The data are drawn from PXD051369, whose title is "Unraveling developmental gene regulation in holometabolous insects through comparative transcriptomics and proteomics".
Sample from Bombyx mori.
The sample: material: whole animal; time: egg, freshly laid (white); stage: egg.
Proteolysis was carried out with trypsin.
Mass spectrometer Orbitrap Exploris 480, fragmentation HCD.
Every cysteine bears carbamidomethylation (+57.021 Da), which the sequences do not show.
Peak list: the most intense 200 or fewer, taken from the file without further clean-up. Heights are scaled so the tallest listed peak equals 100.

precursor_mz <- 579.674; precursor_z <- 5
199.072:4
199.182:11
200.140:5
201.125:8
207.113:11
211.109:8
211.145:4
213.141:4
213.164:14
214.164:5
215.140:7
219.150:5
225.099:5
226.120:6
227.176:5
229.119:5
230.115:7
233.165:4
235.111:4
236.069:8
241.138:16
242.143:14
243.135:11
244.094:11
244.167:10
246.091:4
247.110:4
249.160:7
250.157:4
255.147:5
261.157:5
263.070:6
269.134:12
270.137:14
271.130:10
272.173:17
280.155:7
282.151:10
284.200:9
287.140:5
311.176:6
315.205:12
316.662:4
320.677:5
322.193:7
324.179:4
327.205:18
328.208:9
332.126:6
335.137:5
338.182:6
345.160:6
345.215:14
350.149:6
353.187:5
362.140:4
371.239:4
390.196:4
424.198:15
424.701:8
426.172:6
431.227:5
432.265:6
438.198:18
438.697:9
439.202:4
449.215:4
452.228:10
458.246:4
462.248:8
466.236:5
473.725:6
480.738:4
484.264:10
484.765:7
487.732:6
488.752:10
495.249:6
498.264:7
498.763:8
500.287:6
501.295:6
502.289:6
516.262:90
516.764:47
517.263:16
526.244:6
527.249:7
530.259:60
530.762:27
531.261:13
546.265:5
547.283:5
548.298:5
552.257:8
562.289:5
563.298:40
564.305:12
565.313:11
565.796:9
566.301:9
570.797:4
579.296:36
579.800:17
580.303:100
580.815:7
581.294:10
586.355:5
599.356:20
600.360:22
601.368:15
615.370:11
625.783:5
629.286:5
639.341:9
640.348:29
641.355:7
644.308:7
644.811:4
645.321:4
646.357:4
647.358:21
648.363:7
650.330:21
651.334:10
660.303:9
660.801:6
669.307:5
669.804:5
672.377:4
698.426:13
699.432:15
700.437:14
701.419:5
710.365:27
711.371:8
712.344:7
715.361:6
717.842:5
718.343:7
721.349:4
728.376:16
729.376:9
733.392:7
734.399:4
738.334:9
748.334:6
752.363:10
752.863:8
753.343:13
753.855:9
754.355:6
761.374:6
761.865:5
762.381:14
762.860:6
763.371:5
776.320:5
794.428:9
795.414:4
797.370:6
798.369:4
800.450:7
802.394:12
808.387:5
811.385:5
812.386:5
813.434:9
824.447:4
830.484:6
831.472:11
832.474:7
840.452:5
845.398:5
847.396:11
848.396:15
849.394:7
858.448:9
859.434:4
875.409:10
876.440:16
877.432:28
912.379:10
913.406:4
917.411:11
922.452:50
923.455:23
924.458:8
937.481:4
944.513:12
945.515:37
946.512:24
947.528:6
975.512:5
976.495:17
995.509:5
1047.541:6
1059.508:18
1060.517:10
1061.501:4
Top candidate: AIVM(ox)AHAPDHVEFSVSFQDM(ox)SPQYR
Confidence: 90%
Mods: oxidation on M4 and oxidation on M20 | Theoretical neutral mass: 2893.3163 Da | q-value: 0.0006
Fragment annotation:
- y4++, 282.151
- b3, 284.200
- y5-H2O++, 316.662
- y2, 338.182
- int(PDH), 350.149
- b4, 431.227
- y3-NH3, 449.215
- y3, 466.236
- b5-H2O, 484.264
- b10++, 530.259
- b10++ iso1, 530.762
- b10++ iso2, 531.261
- y4-NH3, 546.265
- y4, 563.298
- y4 iso1, 564.305
- b11-H2O++, 570.797
- b6, 639.341
- b12++, 644.308
- b12++ iso1, 644.811
- y5, 650.330
- y5 iso1, 651.334
- b7, 710.365
- b7 iso1, 711.371
- b13++, 717.842
- b13++ iso1, 718.343
- b14-H2O++, 752.363
- b14-H2O++ iso1, 752.863
- b14++, 761.374
- y6, 797.370
- y6 iso1, 798.369
- b16-H2O++, 845.398
- y7-CH4SO, 848.396
- y7-CH4SO iso1, 849.394
- b9-CH4SO, 858.448
- y7, 912.379
- b9, 922.452
- b9 iso1, 923.455
- b9 iso2, 924.458
- b10-CH4SO, 995.509
- b10, 1059.508
- b10 iso1, 1060.517
Likely co-fragmented peptide: LVNMVVEVPR, charge 2, m/z 578.34; its peaks: y2 272.173, b3 327.205, y3 371.239, b4 458.246, y4 500.287, y5 599.356, y6 698.426